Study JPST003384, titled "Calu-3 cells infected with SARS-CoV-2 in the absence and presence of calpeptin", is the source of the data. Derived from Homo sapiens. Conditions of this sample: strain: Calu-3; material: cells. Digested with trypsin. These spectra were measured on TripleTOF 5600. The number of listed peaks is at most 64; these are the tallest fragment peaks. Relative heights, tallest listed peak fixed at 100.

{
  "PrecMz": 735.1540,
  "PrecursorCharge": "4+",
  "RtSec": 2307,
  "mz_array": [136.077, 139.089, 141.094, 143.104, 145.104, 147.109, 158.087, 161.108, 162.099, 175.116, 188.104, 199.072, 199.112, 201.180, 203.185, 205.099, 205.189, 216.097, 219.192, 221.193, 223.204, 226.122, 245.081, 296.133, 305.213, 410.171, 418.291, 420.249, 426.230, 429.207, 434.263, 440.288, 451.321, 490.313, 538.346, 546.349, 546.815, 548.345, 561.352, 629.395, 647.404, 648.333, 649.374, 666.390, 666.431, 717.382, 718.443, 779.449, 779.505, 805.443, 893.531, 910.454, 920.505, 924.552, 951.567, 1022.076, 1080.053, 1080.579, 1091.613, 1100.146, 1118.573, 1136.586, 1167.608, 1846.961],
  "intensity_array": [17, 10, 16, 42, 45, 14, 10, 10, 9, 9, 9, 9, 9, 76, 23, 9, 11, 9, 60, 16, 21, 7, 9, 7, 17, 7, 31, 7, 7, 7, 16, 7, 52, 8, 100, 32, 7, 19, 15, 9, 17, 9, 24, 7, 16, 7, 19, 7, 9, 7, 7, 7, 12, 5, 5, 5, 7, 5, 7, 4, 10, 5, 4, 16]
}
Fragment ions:
ion	m/z
y1 +K(+304.21)	451.321
y2 +S	538.346
y4 +IQ	779.505
y5 +N	893.531
b1 +(+304.21)-L	418.291
b2 +Q	546.349
b3 +T	647.404
b4 +A	718.443
b6 +SD	920.505
b8 +ES	1136.586
b11 +YK(+304.21)D	1846.961
b14(2+) +PTN	1080.053
y3-NH3	649.374
b3-H2O	629.395
b8-H2O	1118.573
Imm-Y	136.077
whole tag	305.213
Match: (+304.21)-LQTASDESYK(+304.21)DPTNIQSK(+304.21)
Assignment confidence: confident, 99%
Mods: an iTRAQ 8-plex tag on the N-terminus, an iTRAQ 8-plex tag on K10 and an iTRAQ 8-plex tag on K18
Elemental formula: C106[13C]21H209N32[15N]3O43
Monoisotopic mass: 2936.5859 Da
Precursor error: +0.3 ppm
Explained intensity: 38%
Backbone bonds with an ion: 11 of 17
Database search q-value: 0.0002
Taxon: Homo sapiens
Measured neutral mass: 2936.587 Da